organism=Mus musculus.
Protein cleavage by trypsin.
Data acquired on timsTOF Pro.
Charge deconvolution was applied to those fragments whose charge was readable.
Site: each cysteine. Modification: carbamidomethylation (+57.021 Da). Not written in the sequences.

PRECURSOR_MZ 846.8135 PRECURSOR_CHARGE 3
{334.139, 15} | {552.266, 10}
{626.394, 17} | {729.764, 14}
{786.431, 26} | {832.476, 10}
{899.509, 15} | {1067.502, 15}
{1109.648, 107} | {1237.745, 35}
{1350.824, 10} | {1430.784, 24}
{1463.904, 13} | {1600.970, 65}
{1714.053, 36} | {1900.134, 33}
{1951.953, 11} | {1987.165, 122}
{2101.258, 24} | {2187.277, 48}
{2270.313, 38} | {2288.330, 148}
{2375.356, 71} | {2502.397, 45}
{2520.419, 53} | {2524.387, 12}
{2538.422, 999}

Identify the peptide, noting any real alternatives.
YSTSLSWIHLLKPLICLQLPR, high, 99%

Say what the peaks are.
ion	m/z
y5	626.394
y6	786.431
y7	899.509
y9	1109.648
y10	1237.745
y11	1350.824
y12	1463.904
y13	1600.970
y14	1714.053
y15	1900.134
y16	1987.165
y18	2187.277
y18+++	729.764
y19	2288.330
y20	2375.356
b5	552.266
y19-H2O	2270.313
b3-H2O	334.139
parent	2538.422